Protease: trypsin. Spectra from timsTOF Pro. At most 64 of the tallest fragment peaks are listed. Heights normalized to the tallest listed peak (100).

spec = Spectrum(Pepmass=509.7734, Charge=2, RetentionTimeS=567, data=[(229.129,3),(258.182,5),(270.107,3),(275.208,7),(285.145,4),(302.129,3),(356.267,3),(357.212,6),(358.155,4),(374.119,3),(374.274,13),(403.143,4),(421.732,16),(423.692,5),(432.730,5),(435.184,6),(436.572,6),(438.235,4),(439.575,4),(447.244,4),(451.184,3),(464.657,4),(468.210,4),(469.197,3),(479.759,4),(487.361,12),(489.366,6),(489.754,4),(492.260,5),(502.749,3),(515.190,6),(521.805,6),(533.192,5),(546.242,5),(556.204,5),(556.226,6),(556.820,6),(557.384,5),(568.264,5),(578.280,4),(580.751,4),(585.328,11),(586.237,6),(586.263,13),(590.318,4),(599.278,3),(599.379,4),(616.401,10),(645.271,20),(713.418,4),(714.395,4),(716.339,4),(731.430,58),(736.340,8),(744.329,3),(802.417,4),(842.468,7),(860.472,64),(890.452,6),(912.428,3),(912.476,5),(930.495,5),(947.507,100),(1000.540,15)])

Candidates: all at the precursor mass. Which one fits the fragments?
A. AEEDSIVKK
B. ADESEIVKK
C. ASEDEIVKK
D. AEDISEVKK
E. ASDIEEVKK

C, which is ASEDEIVKK. For the b and y ions, the match counts are 6 for A, 8 for B, 10 for C, 5 for D and 6 for E.

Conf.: 99%
Ions assigned:
275.208: y2
374.274: y3
487.361: y4
616.401: y5
731.430: y6
860.472: y7
947.507: y8
403.143: b4
645.271: b6
744.329: b7
258.182: y2-NH3
356.267: y3-H2O
599.379: y5-NH3
713.418: y6-H2O
714.395: y6-NH3
357.212: y6-H2O²⁺
842.468: y7-H2O
421.732: y7-H2O²⁺
270.107: b3-H2O
374.119: int EDE